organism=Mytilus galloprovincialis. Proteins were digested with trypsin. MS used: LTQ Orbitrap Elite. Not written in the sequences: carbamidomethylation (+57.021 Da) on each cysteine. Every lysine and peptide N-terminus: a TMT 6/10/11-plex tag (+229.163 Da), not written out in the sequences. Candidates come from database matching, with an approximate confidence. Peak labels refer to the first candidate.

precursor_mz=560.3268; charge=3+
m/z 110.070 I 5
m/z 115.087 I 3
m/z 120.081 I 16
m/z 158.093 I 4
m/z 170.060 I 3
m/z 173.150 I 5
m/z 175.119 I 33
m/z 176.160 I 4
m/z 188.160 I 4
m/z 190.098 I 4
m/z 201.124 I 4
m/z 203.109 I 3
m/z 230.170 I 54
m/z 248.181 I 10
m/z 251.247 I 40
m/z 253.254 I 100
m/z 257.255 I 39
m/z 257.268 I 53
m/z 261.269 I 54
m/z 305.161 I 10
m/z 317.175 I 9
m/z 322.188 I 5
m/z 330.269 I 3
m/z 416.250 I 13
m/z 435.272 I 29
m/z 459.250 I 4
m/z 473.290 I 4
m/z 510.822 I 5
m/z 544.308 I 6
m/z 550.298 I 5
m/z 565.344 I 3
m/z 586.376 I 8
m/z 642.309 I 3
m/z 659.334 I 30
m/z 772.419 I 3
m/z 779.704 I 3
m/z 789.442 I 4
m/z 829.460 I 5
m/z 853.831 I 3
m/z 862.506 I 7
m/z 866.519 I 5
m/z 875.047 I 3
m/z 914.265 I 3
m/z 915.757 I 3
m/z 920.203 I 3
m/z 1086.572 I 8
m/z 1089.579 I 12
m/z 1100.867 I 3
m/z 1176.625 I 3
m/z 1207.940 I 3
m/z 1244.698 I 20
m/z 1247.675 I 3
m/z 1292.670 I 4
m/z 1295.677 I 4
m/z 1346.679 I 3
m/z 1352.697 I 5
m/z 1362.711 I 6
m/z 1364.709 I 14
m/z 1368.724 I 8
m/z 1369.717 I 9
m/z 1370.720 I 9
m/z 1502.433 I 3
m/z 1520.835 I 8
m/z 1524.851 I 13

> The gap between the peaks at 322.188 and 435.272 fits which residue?
A residue mass of 113.084, that of leucine or isoleucine (L/I), matches the observed gap of 113.084.

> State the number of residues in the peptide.
9 residues.

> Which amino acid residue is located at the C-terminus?
Arginine (R)

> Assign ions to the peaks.
175.12 [y1 +R], 322.19 [y2 +F], 435.27 [y3 +I], 550.30 [y4 +D], 510.82 [y6 2+ +IK], 416.25 [b1 +W], 544.31 [b2 +Q], 659.33 [b3 +D], 772.42 [b4 +I], 565.34 [b5 2+ +K], 1244.70 [b6 +D], 158.09 [y1-NH3], 305.16 [y2-NH3], 642.31 [b3-NH3], 586.38 [DIK internal], 120.08 [Imm-F], 230.17 [cleaved tag]

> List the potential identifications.
WQDIKDIFR [0.99]

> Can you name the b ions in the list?
b1, b2, b3, b4, b5 and b6.

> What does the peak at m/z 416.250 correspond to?
The peak at m/z 416.250 is the ion b1, which here means the first residue (W), charge 1+.

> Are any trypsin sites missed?
The sequence shows 1: after K5.